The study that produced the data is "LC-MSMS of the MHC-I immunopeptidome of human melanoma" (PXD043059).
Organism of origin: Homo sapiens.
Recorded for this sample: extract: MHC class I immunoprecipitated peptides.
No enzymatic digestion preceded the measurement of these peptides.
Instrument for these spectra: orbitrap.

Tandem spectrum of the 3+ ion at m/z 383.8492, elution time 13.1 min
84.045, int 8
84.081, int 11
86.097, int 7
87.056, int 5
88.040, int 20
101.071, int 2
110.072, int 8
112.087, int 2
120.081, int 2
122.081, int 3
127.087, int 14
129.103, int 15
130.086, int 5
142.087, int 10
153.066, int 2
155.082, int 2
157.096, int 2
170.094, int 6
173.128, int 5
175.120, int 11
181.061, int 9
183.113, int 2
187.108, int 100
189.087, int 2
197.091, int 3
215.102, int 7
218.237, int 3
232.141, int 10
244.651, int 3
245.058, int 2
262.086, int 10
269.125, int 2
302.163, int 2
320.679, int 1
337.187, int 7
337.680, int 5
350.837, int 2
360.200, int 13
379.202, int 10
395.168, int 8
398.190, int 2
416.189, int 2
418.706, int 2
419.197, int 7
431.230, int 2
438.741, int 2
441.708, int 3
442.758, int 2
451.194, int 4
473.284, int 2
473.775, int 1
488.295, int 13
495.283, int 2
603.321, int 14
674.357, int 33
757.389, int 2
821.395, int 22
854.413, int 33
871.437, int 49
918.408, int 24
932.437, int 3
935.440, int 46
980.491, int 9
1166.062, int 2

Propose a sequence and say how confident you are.
DVNM[+15.9949]ADKQGR
Chance of being right: 99%
Competing matches: none found

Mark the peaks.
175.120 [y1]; 232.141 [y2]; 360.200 [y3]; 488.295 [y4]; 244.651 [y4²⁺]; 603.321 [y5]; 302.163 [y5²⁺]; 674.357 [y6]; 337.680 [y6²⁺]; 821.395 [y7]; 935.440 [y8]; 215.102 [b2]; 918.408 [b8]; 871.437 [y8-CH4SO]; 197.091 [b2-H2O]; 451.194 [b8-NH3²⁺]; 88.040 [a1]; 187.108 [a2]; 262.086 [int. NM[+15.9949]]; 84.045 [immonium Q-NH3]; 84.081 [immonium K-NH3]; 87.056 [immonium N]; 101.071 [immonium Q]; 112.087 [immonium R-NH3]

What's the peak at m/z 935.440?
m/z 935.440 = y8; the last 8 residues (NMADKQGR), charge 1+.

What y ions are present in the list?
y1, y2, y3, y4, y5, y6, y7 and y8.

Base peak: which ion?
Peak m/z 187.108 -> a2: the first 2 residues (DV), charge 1+, minus CO.

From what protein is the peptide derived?
Protein TANC2 (TANC2, Q9HCD6), residues 1092 to 1101.